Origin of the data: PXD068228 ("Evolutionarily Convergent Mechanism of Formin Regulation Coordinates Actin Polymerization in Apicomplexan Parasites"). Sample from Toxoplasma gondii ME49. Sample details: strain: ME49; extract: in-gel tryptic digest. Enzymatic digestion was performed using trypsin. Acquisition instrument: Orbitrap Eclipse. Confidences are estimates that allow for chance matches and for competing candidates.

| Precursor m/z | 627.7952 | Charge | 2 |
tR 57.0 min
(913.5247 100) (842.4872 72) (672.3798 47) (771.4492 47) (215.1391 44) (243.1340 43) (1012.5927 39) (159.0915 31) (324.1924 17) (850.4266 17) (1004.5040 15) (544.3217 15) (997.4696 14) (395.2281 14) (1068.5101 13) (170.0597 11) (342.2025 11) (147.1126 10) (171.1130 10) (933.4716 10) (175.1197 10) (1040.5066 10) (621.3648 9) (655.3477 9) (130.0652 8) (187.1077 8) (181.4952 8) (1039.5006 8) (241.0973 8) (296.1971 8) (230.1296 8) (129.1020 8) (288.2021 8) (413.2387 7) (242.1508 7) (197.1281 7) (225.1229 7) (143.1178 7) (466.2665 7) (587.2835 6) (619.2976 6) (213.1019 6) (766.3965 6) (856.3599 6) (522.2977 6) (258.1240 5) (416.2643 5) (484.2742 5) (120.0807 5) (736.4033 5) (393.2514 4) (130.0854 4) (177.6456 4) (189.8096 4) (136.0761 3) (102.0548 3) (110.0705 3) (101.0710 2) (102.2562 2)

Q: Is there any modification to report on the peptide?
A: Yes, list oxidation on M3.

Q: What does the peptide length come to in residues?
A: A total of 10 residues.

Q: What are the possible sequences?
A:
1) WAM(ox)NDVEFVK [high, 99%]

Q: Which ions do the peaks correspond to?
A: 159.0915 is W immonium | 850.4266 is y7 | 1004.5040 is y9-CH4SO | 997.4696 is y8 | 1068.5101 is y9 | 147.1126 is y1 | 933.4716 is y8-CH4SO | 621.3648 is y5 | 230.1296 is a2 | 129.1020 is y1-H2O | 522.2977 is y4 | 258.1240 is b2 | 120.0807 is F immonium | 393.2514 is y3 | 130.0854 is y1-NH3 | 102.0548 is E immonium
Apparently also in the isolation window: ELVAAVQQQLR [z=2] - 175.1197 is y1 | 243.1340 is b2 | 288.2021 is y2 | 342.2025 is b3 | 413.2387 is b4 | 416.2643 is y3 | 544.3217 is y4 | 672.3798 is y5 | 771.4492 is y6 | 842.4872 is y7 | 913.5247 is y8 | 1012.5927 is y9